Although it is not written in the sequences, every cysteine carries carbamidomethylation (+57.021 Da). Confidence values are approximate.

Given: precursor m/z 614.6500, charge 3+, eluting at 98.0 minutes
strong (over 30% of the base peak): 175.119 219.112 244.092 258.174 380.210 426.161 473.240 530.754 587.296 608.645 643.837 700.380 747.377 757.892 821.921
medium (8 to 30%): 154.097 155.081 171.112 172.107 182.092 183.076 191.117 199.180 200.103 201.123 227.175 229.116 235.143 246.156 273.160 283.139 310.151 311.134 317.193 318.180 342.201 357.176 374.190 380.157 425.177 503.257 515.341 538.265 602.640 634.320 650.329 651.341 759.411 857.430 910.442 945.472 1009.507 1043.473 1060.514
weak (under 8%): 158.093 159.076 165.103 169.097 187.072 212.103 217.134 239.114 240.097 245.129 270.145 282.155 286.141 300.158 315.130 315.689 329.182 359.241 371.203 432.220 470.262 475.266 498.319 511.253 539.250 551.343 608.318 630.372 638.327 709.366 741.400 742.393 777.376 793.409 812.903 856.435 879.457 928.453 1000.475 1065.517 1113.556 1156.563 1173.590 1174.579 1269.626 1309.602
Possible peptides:
  QAGADILIDADEDLRAR (0.99)
Calculated mass: 1840.9279 Da
Error: +0.1 ppm
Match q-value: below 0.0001
Taxon: Ruegeria pomeroyi
Precursor neutral mass: 1840.928 Da
Order not fixed by the main ion series: Q1-A2, A10-D11, L14-R15
Fragment assignments: 643.837 -> y11^2, 473.240 -> y8^2, 608.645 -> parent-H2O^3, 426.161 -> b5-NH3, 587.296 -> y10^2, 258.174 -> y4^2, 700.380 -> y12^2, 821.921 -> y15^2, 175.119 -> y1, 244.092 -> internal GAD, 757.892 -> y13^2, 380.210 -> y6^2, 530.754 -> y9^2, 425.177 -> b5-H2O, 515.341 -> y4, 311.134 -> b4-NH3, 182.092 -> b2-H2O, 172.107 -> a2, 199.180 -> internal IL-CO, 1043.473 -> y9-NH3, 201.123 -> internal DI-CO, 183.076 -> b2-NH3, 200.103 -> b2, 651.341 -> b7-H2O, 538.265 -> b6-H2O, 357.176 -> internal GADI, 229.116 -> internal DI, 759.411 -> y6, 227.175 -> internal IL, 246.156 -> y2, 310.151 -> b4-H2O, 945.472 -> y8, 342.201 -> internal DIL, 928.453 -> y8-NH3, 539.250 -> b6-NH3, 240.097 -> b3-NH3, 187.072 -> internal AD, 793.409 -> y14^2, 1156.563 -> y10-NH3, 239.114 -> b3-H2O, 315.689 -> y5^2, 159.076 -> internal AD-CO, 371.203 -> y6-H2O^2, 879.457 -> b9-H2O, 741.400 -> y6-H2O, 315.130 -> internal AGAD, 158.093 -> y1-NH3, 630.372 -> y5, 1065.517 -> b11-H2O, 1173.590 -> y10

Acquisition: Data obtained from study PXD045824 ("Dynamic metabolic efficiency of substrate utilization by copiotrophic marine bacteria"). The study's record names Alteromonas macleodii and Ruegeria pomeroyi DSS-3. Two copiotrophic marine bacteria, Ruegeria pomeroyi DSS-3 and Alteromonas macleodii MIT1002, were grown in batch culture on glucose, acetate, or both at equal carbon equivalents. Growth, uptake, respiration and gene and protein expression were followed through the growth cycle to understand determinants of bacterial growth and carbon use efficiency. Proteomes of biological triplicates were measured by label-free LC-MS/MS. Digestion was done with trypsin. The data come from Orbitrap Fusion.